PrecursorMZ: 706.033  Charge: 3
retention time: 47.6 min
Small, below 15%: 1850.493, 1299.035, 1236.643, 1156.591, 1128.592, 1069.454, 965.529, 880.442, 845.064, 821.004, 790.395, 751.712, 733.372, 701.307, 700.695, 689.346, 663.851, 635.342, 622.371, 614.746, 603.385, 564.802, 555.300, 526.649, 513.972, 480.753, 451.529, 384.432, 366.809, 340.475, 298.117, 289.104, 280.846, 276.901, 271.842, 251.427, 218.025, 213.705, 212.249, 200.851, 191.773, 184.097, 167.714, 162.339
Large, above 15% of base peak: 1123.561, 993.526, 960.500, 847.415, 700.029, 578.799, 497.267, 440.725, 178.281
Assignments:
689.346 → y6
790.395 → y7 +T
847.415 → y8 +G
960.500 → y9 +I
480.753 → y9 2+
1123.561 → y10 +Y
1236.643 → y11 +L
733.372 → b6
880.442 → b7 +F
440.725 → b7 2+
993.526 → b8 +L
497.267 → b8 2+
1156.591 → b9 +Y
578.799 → b9 2+
635.342 → b10 2+ +I
663.851 → b11 2+ +G
965.529 → a8
1128.592 → a9
700.029 → p-H2O 3+
Shortlist: {"RHPNVEFLYIGTENGLEK": 0.90}
PTMs: none; Molecular formula: C95H146N26O29; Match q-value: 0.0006; Organism: Bacillus subtilis; Measured neutral mass: 2115.077 Da; Residues whose order the peaks leave open: R1-E6, E13-K18

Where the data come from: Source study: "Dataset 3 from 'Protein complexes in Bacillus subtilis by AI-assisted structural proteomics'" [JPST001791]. The sample derives from Bacillus subtilis subsp. subtilis str. 168. Conditions of this sample: strain: 168; material: cells, soluble proteome; treatment: in-cell crosslinking with DSSO; extract: crosslinked peptides enriched by cation exchange and size exclusion chromatography. The protease here was trypsin. Acquired on Orbitrap Fusion Lumos.